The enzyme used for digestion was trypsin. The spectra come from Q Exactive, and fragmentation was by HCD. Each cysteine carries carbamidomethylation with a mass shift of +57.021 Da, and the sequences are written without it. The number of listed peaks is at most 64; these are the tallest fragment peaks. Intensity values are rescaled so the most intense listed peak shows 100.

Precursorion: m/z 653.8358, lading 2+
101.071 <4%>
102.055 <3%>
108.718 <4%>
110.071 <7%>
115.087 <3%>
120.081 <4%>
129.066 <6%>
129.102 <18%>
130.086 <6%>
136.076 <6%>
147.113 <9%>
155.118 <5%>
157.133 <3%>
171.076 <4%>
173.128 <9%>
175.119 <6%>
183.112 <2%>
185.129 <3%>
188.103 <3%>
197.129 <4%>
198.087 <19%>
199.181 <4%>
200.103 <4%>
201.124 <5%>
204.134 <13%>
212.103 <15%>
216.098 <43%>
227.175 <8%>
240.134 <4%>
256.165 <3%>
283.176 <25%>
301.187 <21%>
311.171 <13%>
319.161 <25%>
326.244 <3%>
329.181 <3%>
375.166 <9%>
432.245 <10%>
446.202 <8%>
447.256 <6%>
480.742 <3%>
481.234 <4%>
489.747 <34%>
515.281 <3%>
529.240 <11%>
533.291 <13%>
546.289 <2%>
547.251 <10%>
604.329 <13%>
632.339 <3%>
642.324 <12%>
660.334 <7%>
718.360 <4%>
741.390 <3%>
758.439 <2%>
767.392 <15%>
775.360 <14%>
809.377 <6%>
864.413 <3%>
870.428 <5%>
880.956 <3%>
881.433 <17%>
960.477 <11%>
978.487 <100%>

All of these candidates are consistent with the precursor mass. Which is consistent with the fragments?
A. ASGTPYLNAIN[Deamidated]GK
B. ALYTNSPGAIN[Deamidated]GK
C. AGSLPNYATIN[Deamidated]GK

C fits best. Count the b and y ions that match: 6 for A, 6 for B and 14 for C.

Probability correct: 0.99
Peak identities: a2 101.07 | b2 129.07 | y1-18 129.10 | y1-17 130.09 | imm. Y 136.08 | y1 147.11 | int. SL-28 173.13 | int. SL-18 183.11 | a3 188.10 | b3-18 198.09 | int. SL 201.12 | y2 204.13 | int. PN 212.10 | b3 216.10 | a4 301.19 | b4-18 311.17 | y3 319.16 | b4 329.18 | int. PNY 375.17 | y4 432.25 | int. PNYA 446.20 | y9-18^2 480.74 | y9-17^2 481.23 | y9^2 489.75 | y5-18 515.28 | y5 533.29 | y10^2 546.29 | int. PNYAT 547.25 | y6 604.33 | int. PNYATI 660.33 | y7 767.39 | y8-17 864.41 | y8 881.43 | y9-18 960.48 | y9 978.49